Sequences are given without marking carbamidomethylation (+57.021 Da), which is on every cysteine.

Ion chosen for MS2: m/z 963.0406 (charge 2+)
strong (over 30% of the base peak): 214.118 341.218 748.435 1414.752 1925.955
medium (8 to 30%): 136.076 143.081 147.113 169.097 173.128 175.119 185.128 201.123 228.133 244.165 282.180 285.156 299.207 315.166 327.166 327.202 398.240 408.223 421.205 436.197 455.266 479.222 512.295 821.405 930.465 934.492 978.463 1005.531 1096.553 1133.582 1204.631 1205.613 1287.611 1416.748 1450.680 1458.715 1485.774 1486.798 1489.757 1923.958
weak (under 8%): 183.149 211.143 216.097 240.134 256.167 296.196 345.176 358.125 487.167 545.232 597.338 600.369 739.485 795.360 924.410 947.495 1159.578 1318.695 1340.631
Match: AAALIAPLAQALGHDLSHR (confident)
Molecular formula: C85H141N27O24 | Calculated mass: 1924.0643 Da | Share of listed intensity explained: 29% | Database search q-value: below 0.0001 | Protein match: Protein kinase (A0A3Q0KIA3) | Neutral mass: 1924.067 Da | Residues whose order the peaks leave open: P7-L8, G13-D15, L16-H18
Labelled peaks:
  143.081 b2
  175.119 y1
  214.118 b3
  256.167 int(AAL)
  282.180 int(IAP)
  299.207 a4
  327.202 b4
  512.295 y4
  821.405 y7
  934.492 y8
  1005.531 y9
  1133.582 y10
  1204.631 y11
  1414.752 y13
  1485.774 y14

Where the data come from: The analysed material came from Schistosoma mansoni. Sample conditions: material: male head; time: adult, 45 days after mouse infection; sex: male. For digestion, trypsin was used.